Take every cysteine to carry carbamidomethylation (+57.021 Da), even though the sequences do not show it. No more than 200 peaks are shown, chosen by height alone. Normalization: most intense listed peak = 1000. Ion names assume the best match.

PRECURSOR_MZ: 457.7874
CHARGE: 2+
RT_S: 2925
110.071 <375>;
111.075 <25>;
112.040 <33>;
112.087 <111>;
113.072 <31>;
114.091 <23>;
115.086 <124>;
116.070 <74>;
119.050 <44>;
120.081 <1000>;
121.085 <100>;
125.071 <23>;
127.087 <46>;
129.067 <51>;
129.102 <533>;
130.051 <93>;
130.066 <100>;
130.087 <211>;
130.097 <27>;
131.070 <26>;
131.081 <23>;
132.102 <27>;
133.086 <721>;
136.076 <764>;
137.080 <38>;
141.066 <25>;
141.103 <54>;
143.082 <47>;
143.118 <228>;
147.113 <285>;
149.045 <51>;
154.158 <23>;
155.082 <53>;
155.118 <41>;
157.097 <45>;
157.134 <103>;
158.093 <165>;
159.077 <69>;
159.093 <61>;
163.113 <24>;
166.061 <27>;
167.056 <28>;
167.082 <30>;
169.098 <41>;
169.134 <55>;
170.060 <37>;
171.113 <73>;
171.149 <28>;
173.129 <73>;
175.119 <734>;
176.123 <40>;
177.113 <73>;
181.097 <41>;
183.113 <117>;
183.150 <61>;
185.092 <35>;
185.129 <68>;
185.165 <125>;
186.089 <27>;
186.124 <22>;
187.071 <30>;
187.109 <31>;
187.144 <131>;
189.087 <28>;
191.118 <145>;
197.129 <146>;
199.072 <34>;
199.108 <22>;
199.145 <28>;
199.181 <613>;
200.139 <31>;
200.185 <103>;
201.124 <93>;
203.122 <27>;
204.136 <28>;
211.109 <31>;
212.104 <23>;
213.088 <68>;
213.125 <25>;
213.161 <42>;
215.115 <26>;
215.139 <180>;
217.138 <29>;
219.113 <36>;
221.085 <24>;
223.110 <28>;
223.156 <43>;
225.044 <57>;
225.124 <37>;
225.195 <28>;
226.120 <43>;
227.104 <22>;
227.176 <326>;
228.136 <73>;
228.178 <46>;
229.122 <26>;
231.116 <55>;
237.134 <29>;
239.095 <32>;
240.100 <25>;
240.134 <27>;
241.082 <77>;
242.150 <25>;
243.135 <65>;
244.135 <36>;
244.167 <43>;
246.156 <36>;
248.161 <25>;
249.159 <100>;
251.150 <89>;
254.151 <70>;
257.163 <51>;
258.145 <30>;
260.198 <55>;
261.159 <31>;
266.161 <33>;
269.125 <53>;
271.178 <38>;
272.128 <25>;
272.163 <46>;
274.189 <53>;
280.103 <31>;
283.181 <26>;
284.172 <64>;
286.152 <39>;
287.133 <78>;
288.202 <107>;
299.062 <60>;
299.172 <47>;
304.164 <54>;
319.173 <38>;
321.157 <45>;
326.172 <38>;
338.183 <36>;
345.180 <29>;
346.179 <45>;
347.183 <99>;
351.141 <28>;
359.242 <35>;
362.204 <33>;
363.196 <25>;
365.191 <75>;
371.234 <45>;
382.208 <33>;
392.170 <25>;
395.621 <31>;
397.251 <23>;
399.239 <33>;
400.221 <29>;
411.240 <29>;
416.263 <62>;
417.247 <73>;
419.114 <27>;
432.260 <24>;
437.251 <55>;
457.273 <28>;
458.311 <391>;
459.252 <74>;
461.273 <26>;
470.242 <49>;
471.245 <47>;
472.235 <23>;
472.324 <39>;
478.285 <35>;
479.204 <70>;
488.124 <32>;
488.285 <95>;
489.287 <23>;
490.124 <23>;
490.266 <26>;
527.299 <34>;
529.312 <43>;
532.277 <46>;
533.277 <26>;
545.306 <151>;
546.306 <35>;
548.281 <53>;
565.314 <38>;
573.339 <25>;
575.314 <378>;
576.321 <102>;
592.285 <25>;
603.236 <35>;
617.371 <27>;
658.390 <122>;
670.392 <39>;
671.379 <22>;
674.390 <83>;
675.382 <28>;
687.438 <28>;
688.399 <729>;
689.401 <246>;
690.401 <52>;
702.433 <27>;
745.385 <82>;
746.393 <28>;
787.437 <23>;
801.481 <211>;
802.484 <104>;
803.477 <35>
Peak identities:
112.087 imm. R-NH3
158.093 y1-NH3
175.119 y1
176.123 y1 iso1
199.181 a2
200.185 a2 iso1
227.176 b2
228.178 b2 iso1
286.152 y2-H2O
287.133 y2-NH3
304.164 y2
399.239 y3-H2O
400.221 y3-NH3
417.247 y3
488.285 y4
489.287 y4 iso1
575.314 y5
576.321 y5 iso1
670.392 y6-H2O
671.379 y6-NH3
688.399 y6
689.401 y6 iso1
690.401 y6 iso2
801.481 y7
802.484 y7 iso1
Proposed sequence: ILLSALER
Confidence: unlikely
Lower-ranked matches: LLLSALER - unlikely; LILSALER - unlikely
The sequence fits with Ile and with Leu.

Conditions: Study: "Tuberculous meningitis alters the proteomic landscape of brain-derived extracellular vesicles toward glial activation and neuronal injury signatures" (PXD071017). Taxon: Oryctolagus cuniculus. Sample details: material: brain-derived extracellular vesicles. Cleaved with trypsin. The measurements were made on Orbitrap Exploris 240.